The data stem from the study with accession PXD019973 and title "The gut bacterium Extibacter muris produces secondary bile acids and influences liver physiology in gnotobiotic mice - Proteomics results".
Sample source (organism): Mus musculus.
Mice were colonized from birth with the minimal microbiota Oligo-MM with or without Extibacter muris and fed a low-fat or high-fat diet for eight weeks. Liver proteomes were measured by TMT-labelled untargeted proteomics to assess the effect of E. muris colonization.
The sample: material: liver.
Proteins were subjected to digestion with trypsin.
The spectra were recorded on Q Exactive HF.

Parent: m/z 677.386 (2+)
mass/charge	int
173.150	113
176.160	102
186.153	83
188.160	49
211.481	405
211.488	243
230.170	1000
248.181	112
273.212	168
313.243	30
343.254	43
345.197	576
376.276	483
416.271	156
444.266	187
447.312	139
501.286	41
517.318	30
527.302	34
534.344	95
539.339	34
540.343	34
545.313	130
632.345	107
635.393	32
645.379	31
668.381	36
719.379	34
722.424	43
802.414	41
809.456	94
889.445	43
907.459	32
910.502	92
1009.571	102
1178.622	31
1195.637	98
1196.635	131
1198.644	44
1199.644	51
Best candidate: [+229.1629]-DVTSSTSAK[+229.1629]
Confidence: 0.99
Could also be: none found
Modified residues: a TMT 6/10/11-plex tag on the N-terminus and a TMT 6/10/11-plex tag on K9
Monoisotopic mass: 1352.7553 Da
Matched intensity: 65%
Bonds covered: 8 of 8
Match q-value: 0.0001
Organism: Mus musculus
Measured neutral mass: 1352.757 Da
Order taken from the database: none
Labelled peaks: y1 +K[+229.1629] (376.276), y2 +A (447.312), y3 +S (534.344), y4 +T (635.393), y5 +S (722.424), y6 +S (809.456), y7 +T (910.502), y8 +V (1009.571), b1 +[+229.1629]-D (345.197), b2 +V (444.266), b3 +T (545.313), b4 +S (632.345), b5 +S (719.379), b7 +TS (907.459), b3-H2O (527.302), b6-H2O (802.414), b7-H2O (889.445), a2 (416.271), a3 (517.318), precursor-H2O 2+ (668.381), cleaved tag (230.170)